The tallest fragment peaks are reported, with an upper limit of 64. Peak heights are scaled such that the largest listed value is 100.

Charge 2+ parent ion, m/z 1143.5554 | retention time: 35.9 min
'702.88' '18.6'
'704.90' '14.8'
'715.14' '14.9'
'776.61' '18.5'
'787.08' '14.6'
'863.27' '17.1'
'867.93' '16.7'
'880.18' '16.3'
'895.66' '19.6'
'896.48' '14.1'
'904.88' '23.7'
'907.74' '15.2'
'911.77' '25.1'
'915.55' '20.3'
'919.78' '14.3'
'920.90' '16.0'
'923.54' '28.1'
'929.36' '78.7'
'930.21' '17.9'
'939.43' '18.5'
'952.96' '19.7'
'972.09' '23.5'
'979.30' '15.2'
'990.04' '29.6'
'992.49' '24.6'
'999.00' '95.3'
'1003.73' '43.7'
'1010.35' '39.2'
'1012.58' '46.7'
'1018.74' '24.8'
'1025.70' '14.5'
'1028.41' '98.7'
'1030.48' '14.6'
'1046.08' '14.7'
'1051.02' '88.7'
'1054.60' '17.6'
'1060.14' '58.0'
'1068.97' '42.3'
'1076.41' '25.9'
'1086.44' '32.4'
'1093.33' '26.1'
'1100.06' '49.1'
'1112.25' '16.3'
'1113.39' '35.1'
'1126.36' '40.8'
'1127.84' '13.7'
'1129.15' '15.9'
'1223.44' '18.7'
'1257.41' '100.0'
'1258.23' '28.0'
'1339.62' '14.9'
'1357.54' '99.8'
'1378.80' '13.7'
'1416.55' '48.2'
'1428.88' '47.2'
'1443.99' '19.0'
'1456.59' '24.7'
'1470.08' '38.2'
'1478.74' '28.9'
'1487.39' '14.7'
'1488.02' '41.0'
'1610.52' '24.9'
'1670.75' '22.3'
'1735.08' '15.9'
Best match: SSDPTKVDVVTGATESSNTFIM (confidence 0.99)
PTMs: none
Chemical formula: C96H156N24O38S
Theoretical neutral mass: 2285.0733 Da
Error: +10.0 ppm
Share of listed intensity explained: 39%
Bonds covered: 10 of 21
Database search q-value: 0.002
Protein's organism: Lactiplantibacillus plantarum
Observed mass: 2285.096 Da
Peptide ends: one end was not made by the enzyme
Marked peaks:
'702.88' '18.6' = n/a
'704.90' '14.8' = n/a
'715.14' '14.9' = b7
'776.61' '18.5' = n/a
'787.08' '14.6' = n/a
'863.27' '17.1' = n/a
'867.93' '16.7' = n/a
'880.18' '16.3' = n/a
'895.66' '19.6' = n/a
'896.48' '14.1' = n/a
'904.88' '23.7' = n/a
'907.74' '15.2' = n/a
'911.77' '25.1' = n/a
'915.55' '20.3' = n/a
'919.78' '14.3' = n/a
'920.90' '16.0' = n/a
'923.54' '28.1' = n/a
'929.36' '78.7' = b9
'930.21' '17.9' = b9 isotope
'939.43' '18.5' = n/a
'952.96' '19.7' = n/a
'972.09' '23.5' = n/a
'979.30' '15.2' = n/a
'990.04' '29.6' = n/a
'992.49' '24.6' = n/a
'999.00' '95.3' = y19++
'1003.73' '43.7' = n/a
'1010.35' '39.2' = b10-H2O
'1012.58' '46.7' = b20++
'1018.74' '24.8' = n/a
'1025.70' '14.5' = n/a
'1028.41' '98.7' = b10
'1030.48' '14.6' = n/a
'1046.08' '14.7' = n/a
'1051.02' '88.7' = n/a
'1054.60' '17.6' = n/a
'1060.14' '58.0' = n/a
'1068.97' '42.3' = b21++
'1076.41' '25.9' = n/a
'1086.44' '32.4' = n/a
'1093.33' '26.1' = n/a
'1100.06' '49.1' = y21++
'1112.25' '16.3' = n/a
'1113.39' '35.1' = n/a
'1126.36' '40.8' = n/a
'1127.84' '13.7' = n/a
'1129.15' '15.9' = n/a
'1223.44' '18.7' = n/a
'1257.41' '100.0' = b13
'1258.23' '28.0' = b13 isotope
'1339.62' '14.9' = y13-H2O
'1357.54' '99.8' = y13
'1378.80' '13.7' = n/a
'1416.55' '48.2' = n/a
'1428.88' '47.2' = n/a
'1443.99' '19.0' = n/a
'1456.59' '24.7' = y14
'1470.08' '38.2' = n/a
'1478.74' '28.9' = n/a
'1487.39' '14.7' = n/a
'1488.02' '41.0' = n/a
'1610.52' '24.9' = n/a
'1670.75' '22.3' = y16
'1735.08' '15.9' = n/a

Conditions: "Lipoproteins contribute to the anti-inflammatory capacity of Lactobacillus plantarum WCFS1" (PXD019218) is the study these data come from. The origin of the sample is Lactiplantibacillus plantarum WCFS1. Conditions of this sample: strain: WCFS1; material: culture supernatant proteins; medium: chemically defined medium; extract: TCA precipitation, SDS-PAGE gel slices; genotype: lgt deletion mutant; fraction: gel slice 5. Digestion of the proteins employed trypsin. Tandem mass spectra were obtained on LTQ Orbitrap by means of CID fragmentation. Expect fragment mass errors of up to 0.5 m/z.